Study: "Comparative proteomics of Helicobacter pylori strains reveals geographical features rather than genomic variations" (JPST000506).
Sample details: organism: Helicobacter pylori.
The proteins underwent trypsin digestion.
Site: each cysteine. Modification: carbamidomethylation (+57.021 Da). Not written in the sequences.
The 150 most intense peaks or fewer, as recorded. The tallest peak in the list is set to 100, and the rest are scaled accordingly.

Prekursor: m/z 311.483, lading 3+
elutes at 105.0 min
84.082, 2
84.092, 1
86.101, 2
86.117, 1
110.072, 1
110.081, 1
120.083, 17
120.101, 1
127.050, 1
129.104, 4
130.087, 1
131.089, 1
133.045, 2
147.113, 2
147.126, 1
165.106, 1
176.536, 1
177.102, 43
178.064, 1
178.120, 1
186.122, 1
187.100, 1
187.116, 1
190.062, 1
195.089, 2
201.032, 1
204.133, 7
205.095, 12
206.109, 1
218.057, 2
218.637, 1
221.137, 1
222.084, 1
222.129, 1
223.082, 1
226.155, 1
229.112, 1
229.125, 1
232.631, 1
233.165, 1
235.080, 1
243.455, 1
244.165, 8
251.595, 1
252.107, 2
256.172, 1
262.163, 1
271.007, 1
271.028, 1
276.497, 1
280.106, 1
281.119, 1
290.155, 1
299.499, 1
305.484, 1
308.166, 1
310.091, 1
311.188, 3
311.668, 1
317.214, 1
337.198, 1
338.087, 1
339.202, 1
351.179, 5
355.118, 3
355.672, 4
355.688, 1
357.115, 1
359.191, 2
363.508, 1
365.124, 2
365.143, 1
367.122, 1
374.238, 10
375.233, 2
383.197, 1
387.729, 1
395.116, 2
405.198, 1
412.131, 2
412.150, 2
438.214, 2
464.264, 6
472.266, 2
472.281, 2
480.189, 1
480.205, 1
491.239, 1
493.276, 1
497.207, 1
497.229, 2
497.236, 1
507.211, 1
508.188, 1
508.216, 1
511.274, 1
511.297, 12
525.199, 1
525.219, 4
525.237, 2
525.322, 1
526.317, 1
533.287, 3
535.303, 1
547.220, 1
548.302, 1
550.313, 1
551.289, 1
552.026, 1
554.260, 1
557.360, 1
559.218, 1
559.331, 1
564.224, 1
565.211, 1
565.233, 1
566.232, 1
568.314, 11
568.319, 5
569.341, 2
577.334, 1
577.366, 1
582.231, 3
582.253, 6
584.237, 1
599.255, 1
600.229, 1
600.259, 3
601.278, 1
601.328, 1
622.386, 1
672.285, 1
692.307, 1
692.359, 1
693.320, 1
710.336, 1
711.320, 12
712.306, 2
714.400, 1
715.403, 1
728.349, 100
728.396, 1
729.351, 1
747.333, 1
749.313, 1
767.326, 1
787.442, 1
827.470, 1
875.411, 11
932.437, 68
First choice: GFCGHGIGK
P(correct): 99%
Chemical formula: C40H61N13O11S; Backbone bonds with an ion: 8 of 8; Source protein: Methionine aminopeptidase (map, P56102); Neutral mass: 931.427 Da
Peaks accounted for: 110.07 is H immonium, 120.08 is F immonium, 130.09 is y1-NH3, 147.11 is y1, 177.10 is a2, 186.12 is y2-H2O, 190.06 is CG-CO internal, 204.13 is y2, 205.10 is b2, 218.06 is CG internal, 243.46 is y7+++, 252.11 is GHG internal, 280.11 is b5++, 305.48 is precursor-H2O+++, 317.21 is y3, 355.12 is CGH internal, 365.12 is b3, 374.24 is y4, 438.21 is y8++, 511.30 is y5, 551.29 is y6-NH3, 568.32 is y6, 711.32 is y7-NH3, 728.35 is y7, 729.35 is y7 M+1, 875.41 is y8, 932.44 is precursor